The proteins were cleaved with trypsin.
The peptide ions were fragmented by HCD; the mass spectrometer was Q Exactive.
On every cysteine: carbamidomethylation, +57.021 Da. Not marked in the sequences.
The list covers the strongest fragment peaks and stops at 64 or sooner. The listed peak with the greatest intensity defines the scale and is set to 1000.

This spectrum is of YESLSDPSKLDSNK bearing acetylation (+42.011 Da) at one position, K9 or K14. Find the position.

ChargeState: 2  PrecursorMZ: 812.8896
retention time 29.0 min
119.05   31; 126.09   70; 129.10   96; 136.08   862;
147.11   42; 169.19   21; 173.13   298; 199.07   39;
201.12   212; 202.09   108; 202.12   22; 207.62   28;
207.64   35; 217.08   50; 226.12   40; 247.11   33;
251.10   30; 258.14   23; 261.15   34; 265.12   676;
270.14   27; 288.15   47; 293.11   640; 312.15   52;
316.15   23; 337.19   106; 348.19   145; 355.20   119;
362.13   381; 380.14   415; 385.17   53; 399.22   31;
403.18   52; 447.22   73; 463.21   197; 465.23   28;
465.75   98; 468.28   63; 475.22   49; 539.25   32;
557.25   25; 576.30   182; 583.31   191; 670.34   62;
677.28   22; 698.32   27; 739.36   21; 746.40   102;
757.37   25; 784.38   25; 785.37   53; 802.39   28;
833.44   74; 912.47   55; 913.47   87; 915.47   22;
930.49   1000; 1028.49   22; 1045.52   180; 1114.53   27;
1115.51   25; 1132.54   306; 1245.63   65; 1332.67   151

On the basis of y3 at 348.19, y4 at 463.21 and y5 at 576.30, the site that fits is K9, not K14. The site of modification is K9; the peptide is YESLSDPSK[+42.0106]LDSNK.

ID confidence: 90%
Annotated peaks: {"y1 +K": 147.11, "y2 +N": 261.15, "y3 +S": 348.19, "y4 +D": 463.21, "y5 +L": 576.30, "y6 +K[+42.0106]": 746.40, "y7 +S": 833.44, "y8 +P": 930.49, "y8++": 465.75, "y9 +D": 1045.52, "y10 +S": 1132.54, "y11 +L": 1245.63, "y12 +S": 1332.67, "b2 +YE": 293.11, "b3 +S": 380.14, "y1-H2O": 129.10, "y8-H2O": 912.47, "y8-NH3": 913.47, "y9-NH3": 1028.49, "y10-H2O": 1114.53, "y10-NH3": 1115.51, "b3-H2O": 362.13, "b4-H2O": 475.22, "b6-H2O": 677.28, "a2": 265.12, "internal-SL-CO": 173.13, "internal-ES-H2O": 199.07, "internal-SL": 201.12, "internal-ES": 217.08, "internal-SK[+42.0106]": 258.14, "internal-SLS-H2O": 270.14, "internal-SLS": 288.15, "internal-LSD": 316.15, "internal-PSK[+42.0106]-H2O": 337.19, "internal-PSK[+42.0106]": 355.20, "internal-K[+42.0106]LD": 399.22, "internal-SLSD": 403.18, "internal-PSK[+42.0106]L": 468.28, "internal-PSK[+42.0106]LD": 583.31, "internal-PSK[+42.0106]LDS": 670.34, "imm(K(ac)-NH3)": 126.09, "imm(Y)": 136.08}